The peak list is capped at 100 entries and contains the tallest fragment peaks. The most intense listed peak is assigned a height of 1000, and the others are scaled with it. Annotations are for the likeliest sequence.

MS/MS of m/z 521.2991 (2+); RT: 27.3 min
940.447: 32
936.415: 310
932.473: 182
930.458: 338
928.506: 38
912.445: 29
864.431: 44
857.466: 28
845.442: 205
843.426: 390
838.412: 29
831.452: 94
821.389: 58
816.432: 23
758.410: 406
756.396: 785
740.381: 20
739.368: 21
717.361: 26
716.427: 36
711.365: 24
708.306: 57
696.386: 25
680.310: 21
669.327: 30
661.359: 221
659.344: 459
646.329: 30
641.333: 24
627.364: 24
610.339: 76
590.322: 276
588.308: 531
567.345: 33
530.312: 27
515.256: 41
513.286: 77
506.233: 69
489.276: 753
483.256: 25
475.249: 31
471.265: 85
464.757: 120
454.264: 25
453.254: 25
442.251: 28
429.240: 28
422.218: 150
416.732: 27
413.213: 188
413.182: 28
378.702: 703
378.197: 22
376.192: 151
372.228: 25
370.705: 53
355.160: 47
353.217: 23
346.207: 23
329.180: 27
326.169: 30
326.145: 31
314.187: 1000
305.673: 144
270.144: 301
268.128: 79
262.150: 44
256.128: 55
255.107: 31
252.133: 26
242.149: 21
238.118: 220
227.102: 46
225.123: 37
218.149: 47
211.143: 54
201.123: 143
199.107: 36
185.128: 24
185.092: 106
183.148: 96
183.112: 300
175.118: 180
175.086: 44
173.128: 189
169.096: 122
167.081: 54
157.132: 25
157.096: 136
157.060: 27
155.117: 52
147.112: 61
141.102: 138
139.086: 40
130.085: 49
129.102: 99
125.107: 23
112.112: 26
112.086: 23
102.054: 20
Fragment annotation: no assignments
Assignment: no reliable match
Precursor neutral mass: 1040.584 Da

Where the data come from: Taxonomy: Flavobacterium johnsoniae UW101. The sample: strain: UW101; extract: SDS-PAGE gel bands, trypsin digest. The protein sample was treated with trypsin for digestion. The instrument used was Orbitrap Fusion Lumos.